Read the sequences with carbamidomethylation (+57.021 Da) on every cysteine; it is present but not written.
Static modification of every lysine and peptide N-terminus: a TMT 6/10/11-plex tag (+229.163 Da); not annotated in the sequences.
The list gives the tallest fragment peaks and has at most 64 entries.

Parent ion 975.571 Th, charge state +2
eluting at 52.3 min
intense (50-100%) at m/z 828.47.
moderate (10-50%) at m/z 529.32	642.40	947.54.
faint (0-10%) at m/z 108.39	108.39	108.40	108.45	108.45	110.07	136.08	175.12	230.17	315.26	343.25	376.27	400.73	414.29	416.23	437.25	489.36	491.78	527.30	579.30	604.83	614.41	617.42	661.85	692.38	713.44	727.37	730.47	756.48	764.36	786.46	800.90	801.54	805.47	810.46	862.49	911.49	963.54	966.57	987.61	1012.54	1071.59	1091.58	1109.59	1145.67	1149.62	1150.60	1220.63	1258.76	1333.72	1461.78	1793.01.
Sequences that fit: {"GEYLLGTADALGALK": 0.99}
Mods: only the fixed ones; Bonds covered: 11 of 14; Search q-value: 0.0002; From protein: Response regulator (DQK91_00685, A0A6P1ZPK3); Residues the ladder does not order: G1-E2, A8-D9, G12-A13
Fragment matches:
| m/z | ion |
|---|---|
| 136.08 | imm Y |
| 230.17 | cleaved tag |
| 376.27 | y1 |
| 416.23 | b2 |
| 489.36 | y2 |
| 579.30 | b3 |
| 617.42 | y4 |
| 692.38 | b4 |
| 801.54 | y6 |
| 805.47 | b5 |
| 862.49 | b6 |
| 963.54 | b7 |
| 966.57 | precursor-H2O++ |
| 987.61 | y8 |
| 1145.67 | y10 |
| 1220.63 | b10 |
| 1258.76 | y11 |
| 1333.72 | b11 |
| 1461.78 | b13 |

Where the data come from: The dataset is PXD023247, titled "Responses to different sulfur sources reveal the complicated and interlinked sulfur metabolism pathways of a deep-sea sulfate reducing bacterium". Material from Oceanidesulfovibrio marinus was analysed. Sample conditions: run type: fraction series; strain: CS1; material: cells. The sample was digested using trypsin. The spectra come from Q Exactive Plus, and fragmentation was by HCD.